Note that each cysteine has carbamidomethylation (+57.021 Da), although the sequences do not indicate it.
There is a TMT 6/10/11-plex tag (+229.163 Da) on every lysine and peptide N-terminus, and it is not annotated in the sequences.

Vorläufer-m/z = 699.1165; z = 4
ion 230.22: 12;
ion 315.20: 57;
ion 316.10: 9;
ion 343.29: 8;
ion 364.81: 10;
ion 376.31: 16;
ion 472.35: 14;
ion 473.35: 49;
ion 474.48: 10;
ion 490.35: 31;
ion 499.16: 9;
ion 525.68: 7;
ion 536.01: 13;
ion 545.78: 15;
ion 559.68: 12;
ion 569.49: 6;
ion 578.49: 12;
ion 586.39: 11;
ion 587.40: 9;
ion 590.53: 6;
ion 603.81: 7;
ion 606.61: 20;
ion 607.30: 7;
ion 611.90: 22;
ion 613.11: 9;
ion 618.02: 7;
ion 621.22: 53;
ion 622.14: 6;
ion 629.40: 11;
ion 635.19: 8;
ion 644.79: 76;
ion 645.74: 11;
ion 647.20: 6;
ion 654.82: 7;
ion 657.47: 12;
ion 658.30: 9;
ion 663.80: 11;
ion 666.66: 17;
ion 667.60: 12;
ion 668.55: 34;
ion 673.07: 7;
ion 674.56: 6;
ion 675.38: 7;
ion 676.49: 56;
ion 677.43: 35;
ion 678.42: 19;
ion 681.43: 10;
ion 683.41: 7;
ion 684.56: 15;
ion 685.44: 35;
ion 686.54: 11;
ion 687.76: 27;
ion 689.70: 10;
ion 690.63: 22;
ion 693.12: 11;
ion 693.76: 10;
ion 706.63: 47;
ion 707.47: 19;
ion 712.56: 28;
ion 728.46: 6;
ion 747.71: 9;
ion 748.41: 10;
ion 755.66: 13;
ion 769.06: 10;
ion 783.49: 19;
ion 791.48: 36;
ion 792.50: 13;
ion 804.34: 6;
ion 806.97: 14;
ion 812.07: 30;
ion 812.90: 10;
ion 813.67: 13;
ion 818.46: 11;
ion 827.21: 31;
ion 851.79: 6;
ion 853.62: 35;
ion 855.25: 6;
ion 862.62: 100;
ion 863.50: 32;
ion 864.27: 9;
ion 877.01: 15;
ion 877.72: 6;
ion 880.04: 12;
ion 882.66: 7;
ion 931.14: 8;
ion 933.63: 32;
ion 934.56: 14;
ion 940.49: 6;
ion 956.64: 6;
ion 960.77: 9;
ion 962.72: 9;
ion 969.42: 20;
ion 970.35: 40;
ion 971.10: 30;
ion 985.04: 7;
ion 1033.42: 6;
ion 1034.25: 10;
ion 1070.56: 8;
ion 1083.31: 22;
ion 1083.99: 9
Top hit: RQDVPGPASSGAAAASAHAADWNK - confident, 99%
Modifications: only the fixed ones | Chemical formula: C114[13C]8H191N35[15N]2O38 | Intensity explained: 45% | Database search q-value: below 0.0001 | Protein match: Uveal autoantigen with coiled-coil domains and ankyrin repeats (UACA, Q9BZF9) | Position in protein: 10-33 | Stretches of unproven order: R1-D3, P7-S9, S10-A15
What each peak is: {"315.20": "b3(2+)", "364.81": "b4(2+)", "376.31": "y1", "472.35": "y2-18", "473.35": "y2-17", "474.48": "y2-17+i", "490.35": "y2", "536.01": "y7(2+)", "569.49": "b9(2+)", "621.22": "b18(3+)", "629.40": "b3", "644.79": "b19(3+)", "676.49": "y3", "712.56": "b13(2+) or y12-18(2+)", "728.46": "b4", "783.49": "b15(2+)", "791.48": "y4", "792.50": "y4+i", "827.21": "b16(2+)", "853.62": "b17-18(2+)", "862.62": "y5 or b17(2+)", "882.66": "b6", "931.14": "b18(2+)", "933.63": "y6", "934.56": "y6+i", "956.64": "y18(2+)", "985.04": "y19(2+)", "1070.56": "y7", "1083.31": "y21(2+)"}

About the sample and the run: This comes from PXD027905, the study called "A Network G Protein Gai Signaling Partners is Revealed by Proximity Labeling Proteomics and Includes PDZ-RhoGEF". The origin of the sample is Homo sapiens. Proteolysis: trypsin. The measurements used Orbitrap Fusion as the mass spectrometer and CID for fragmentation. Expect fragment mass errors of up to 0.5 m/z.